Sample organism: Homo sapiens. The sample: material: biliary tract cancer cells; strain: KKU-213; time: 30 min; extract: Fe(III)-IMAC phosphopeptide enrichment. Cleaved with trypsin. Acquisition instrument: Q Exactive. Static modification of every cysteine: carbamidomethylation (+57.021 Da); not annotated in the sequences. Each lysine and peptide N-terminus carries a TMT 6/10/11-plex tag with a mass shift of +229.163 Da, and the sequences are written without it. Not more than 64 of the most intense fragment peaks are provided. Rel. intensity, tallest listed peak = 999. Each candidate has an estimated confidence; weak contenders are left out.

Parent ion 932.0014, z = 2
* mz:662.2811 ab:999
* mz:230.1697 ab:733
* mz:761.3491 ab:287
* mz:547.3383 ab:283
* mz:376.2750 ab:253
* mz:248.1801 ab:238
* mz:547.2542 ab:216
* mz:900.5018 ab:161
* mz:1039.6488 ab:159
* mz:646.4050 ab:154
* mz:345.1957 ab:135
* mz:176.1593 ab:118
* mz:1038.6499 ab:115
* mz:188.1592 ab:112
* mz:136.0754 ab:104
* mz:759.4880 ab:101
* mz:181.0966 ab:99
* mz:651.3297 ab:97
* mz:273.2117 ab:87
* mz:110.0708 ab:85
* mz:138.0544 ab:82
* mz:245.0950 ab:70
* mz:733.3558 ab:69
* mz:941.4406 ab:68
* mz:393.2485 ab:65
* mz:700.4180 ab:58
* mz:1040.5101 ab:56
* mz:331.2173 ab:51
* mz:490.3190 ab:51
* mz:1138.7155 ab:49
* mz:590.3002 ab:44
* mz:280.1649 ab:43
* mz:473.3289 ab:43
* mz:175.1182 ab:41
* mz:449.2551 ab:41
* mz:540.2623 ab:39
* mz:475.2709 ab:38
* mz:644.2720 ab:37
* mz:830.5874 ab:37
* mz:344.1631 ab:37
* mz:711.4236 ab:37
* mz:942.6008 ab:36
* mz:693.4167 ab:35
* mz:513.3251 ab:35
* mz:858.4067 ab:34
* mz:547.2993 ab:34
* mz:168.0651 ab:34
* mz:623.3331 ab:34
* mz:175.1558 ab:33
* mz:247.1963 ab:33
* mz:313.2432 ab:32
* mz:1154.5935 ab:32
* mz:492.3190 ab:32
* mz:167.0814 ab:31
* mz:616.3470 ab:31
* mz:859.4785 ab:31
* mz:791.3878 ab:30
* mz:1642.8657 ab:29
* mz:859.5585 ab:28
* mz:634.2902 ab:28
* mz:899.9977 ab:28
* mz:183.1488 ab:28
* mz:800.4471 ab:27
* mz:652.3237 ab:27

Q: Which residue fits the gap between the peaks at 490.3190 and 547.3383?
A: The interval measures 57.0193 and matches glycine (G), residue mass 57.0215.

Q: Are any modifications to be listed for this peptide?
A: Yes, record oxidation on M7.

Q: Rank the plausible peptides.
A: DSDDVPM(+15.99)VLVGNK
Probability correct: 0.99

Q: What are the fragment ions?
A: tag ion (230.1697); PM(+15.99) internal (245.0950); VPM(+15.99) internal (344.1631); b1 (345.1957); y1 (376.2750); y2 (490.3190); b3 (547.2542); y3 (547.3383); a4 (634.2902); b4-H2O (644.2720); y4 (646.4050); b4 (662.2811); a5 (733.3558); y5 (759.4880); b5 (761.3491); b6 (858.4067); precursor-CH4SO²⁺ (899.9977); b7-CH4SO (941.4406); y8-CH4SO (1038.6499); b8-CH4SO (1040.5101)

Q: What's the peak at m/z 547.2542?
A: For m/z 547.2542, the assignment is b3: the first 3 residues (DSD), charge 1+.

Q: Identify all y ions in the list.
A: y1, y2, y3, y4 and y5.